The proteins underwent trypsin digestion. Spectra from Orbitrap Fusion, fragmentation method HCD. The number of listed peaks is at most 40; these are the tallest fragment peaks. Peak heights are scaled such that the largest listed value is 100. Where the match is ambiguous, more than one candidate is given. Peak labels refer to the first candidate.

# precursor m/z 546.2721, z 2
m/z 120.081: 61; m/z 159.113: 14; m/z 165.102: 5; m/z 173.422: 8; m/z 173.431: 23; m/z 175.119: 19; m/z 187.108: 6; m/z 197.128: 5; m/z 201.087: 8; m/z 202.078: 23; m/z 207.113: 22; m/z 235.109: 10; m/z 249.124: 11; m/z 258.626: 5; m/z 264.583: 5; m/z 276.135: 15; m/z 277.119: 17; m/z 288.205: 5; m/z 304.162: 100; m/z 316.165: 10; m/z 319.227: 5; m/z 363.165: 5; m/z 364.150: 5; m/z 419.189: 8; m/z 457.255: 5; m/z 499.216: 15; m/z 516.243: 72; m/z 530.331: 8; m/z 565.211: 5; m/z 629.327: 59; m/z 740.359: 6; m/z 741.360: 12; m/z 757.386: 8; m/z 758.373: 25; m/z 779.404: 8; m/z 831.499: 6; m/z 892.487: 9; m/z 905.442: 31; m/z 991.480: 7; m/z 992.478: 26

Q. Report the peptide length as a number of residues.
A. 9 residues.

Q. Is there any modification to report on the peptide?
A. Yes, this peptide has deamidation on Q4.

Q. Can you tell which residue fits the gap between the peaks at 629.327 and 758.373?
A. The residue matching the gap of 129.046 is glutamine (Q) with deamidation, residue mass 129.043.

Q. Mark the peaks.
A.
175.119 y1
304.162 y2
419.189 y3
516.243 y4
258.626 y4^2
629.327 y5
758.373 y6
905.442 y7
992.478 y8
187.108 b2
499.216 y4-NH3
740.359 y6-H2O
316.165 b3-H2O
159.113 a2
207.113 internal SF-CO
235.109 internal SF
249.124 internal FQ(deam)-CO
277.119 internal FQ(deam)
364.150 internal SFQ(deam)
120.081 Imm-F

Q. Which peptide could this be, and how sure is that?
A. VSFQ(deam)LPDER (confidence 99%)

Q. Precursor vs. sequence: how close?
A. Using the theoretical m/z of 546.2720, one obtains an error of +0.1 ppm.

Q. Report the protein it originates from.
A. LOW QUALITY PROTEIN: myosin heavy chain, fast skeletal muscle (LOC106569812, A0ABM3CV64, Salmo salar), residues 278 to 286 (not unique: other genes encoding it, 28).

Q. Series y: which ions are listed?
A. y1, y2, y3, y4, y5, y6, y7 and y8.